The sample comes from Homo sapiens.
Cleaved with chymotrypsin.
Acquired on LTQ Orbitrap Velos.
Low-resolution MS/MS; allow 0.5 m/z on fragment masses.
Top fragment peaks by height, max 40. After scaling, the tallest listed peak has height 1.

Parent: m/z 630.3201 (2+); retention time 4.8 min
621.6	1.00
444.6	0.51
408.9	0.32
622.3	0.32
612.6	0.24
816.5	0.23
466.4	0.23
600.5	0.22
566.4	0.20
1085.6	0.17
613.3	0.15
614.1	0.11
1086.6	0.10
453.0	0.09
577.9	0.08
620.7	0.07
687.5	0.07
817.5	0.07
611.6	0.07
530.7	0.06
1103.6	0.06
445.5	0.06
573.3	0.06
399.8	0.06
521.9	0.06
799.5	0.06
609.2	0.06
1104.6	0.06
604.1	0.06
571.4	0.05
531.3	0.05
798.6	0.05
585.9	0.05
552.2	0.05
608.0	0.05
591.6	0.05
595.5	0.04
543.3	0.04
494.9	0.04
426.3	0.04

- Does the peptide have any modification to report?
  None.

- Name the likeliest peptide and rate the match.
  KAEDEVQRER (99%)

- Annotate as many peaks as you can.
  408.9 (y6++), 426.3 (b4-H2O), 466.4 (y7++), 566.4 (y9++), 571.4 (y4-NH3), 573.3 (b5), 621.6 (parent-H2O++), 687.5 (y5), 798.6 (y6-H2O), 799.5 (y6-NH3), 816.5 (y6), 817.5 (y6 isotope), 1085.6 (b9), 1086.6 (b9 isotope)

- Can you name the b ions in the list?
  b5 and b9.

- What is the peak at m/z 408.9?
  The peak at m/z 408.9 belongs to y6++, i.e. the last 6 residues (EVQRER), charge 2+.